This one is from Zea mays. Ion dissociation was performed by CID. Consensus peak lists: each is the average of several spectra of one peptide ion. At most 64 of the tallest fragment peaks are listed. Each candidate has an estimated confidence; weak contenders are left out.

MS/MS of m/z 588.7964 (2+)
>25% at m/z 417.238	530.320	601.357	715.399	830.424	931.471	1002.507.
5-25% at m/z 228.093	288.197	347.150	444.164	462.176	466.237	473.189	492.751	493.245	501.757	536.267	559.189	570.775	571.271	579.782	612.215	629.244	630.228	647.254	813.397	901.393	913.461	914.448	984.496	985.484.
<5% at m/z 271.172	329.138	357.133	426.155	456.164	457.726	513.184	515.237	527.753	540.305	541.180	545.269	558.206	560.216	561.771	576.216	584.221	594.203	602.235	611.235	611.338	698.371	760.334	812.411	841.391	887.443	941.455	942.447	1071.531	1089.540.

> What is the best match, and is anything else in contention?
SSATDNAIELR (99%)

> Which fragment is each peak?
228.093 (b3-H2O) | 271.172 (y2-NH3) | 288.197 (y2) | 329.138 (b4-H2O) | 347.150 (b4) | 417.238 (y3) | 444.164 (b5-H2O) | 457.726 (y8-NH3++) | 462.176 (b5) | 466.237 (y8++) | 492.751 (y9-H2O++) | 493.245 (y9-NH3++) | 501.757 (y9++) | 530.320 (y4) | 536.267 (y10-H2O++) | 545.269 (y10++) | 558.206 (b6-H2O) | 559.189 (b6-NH3) | 576.216 (b6) | 579.782 (precursor-H2O++) | 601.357 (y5) | 629.244 (b7-H2O) | 630.228 (b7-NH3) | 647.254 (b7) | 698.371 (y6-NH3) | 715.399 (y6) | 760.334 (b8) | 812.411 (y7-H2O) | 813.397 (y7-NH3) | 830.424 (y7) | 913.461 (y8-H2O) | 914.448 (y8-NH3) | 931.471 (y8) | 984.496 (y9-H2O) | 985.484 (y9-NH3) | 1002.507 (y9) | 1071.531 (y10-H2O) | 1089.540 (y10)

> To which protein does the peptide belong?
ATP synthase subunit gamma, chloroplastic (P0C1M0), residues 318 to 328.

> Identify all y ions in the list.
y2, y3, y4, y5, y6, y7, y8, y9 and y10.

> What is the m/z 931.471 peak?
The ion observed at m/z 931.471 is y8. It represents the last 8 residues (TDNAIELR), charge 1+.

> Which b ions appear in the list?
b4, b5, b6, b7 and b8.